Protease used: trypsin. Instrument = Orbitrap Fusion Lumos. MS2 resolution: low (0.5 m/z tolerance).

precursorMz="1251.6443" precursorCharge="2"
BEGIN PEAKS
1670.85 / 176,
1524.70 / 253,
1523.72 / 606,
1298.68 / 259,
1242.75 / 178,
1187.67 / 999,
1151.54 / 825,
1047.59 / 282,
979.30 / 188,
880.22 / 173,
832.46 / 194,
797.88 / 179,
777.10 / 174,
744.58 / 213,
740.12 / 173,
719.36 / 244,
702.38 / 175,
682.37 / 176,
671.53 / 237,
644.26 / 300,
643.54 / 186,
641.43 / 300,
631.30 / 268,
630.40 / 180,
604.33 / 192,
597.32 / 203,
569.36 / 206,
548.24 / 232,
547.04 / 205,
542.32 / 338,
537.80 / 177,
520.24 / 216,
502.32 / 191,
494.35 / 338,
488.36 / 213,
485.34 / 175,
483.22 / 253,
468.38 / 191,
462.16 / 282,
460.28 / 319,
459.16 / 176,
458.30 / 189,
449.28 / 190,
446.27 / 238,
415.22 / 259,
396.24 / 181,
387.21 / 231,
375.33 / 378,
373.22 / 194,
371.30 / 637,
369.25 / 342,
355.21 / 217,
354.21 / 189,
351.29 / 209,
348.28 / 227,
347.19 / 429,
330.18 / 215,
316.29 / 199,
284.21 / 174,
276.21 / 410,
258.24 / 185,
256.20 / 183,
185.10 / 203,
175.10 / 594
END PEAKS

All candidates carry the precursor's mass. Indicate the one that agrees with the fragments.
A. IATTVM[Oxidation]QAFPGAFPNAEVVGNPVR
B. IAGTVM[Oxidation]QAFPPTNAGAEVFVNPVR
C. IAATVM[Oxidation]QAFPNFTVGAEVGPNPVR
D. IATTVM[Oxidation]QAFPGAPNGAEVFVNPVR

Candidate A, IATTVM[Oxidation]QAFPGAFPNAEVVGNPVR. Count the b and y ions that match: 14 for A, 4 for B, 7 for C and 10 for D.

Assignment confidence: 99%
Peak assignments:
- y1, 175.10
- b2, 185.10
- y2-H2O, 256.20
- a3, 258.24
- y3-NH3, 354.21
- b4-H2O, 369.25
- y3, 371.30
- b4, 387.21
- a5, 458.30
- b5-H2O or y4-NH3, 468.38
- y4, 485.34
- y5, 542.32
- y6, 641.43
- b8, 832.46
- b9, 979.30
- y11, 1151.54
- b12-NH3, 1187.67
- precursor-H2O++, 1242.75
- y12, 1298.68
- y15, 1523.72
- y15 13C, 1524.70
- y16, 1670.85